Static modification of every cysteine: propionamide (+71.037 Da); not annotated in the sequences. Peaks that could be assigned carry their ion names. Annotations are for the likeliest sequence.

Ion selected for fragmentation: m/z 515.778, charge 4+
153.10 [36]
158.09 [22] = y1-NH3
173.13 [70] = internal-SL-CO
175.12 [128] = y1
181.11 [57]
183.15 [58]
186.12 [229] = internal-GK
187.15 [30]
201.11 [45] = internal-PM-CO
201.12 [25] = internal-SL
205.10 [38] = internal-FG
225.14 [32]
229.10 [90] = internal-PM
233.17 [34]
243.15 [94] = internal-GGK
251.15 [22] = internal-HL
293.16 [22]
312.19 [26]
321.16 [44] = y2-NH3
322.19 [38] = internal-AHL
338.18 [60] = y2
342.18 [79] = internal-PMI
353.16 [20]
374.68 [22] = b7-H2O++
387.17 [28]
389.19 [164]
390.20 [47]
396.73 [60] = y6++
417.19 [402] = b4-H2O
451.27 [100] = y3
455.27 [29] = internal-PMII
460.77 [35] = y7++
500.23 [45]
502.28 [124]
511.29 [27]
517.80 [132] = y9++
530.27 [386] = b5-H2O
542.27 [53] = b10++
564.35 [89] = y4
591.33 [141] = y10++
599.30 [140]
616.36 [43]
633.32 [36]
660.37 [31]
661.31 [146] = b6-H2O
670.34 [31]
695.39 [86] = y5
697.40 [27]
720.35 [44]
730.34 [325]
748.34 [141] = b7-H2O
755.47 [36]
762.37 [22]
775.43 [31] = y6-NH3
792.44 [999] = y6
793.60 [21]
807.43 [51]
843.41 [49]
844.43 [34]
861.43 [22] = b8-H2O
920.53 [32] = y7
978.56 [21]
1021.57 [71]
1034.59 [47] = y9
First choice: EPAHLMSLFGGKPMIIYR 99%
Elemental formula: C95H150N24O23S2
Monoisotopic mass: 2059.0747 Da
Protein: Gelsolin (GSN, Q3SX14)
Residues: 480-497

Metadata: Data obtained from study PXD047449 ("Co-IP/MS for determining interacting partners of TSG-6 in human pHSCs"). Taxonomy: Homo sapiens. The sample: material: primary hepatic stellate cells; treatment: recombinant His-tagged TSG-6; time: 2 h; extract: anti-His tag co-immunoprecipitation. Digestion of the proteins employed trypsin. Instrument: Orbitrap Fusion (fragmentation by HCD).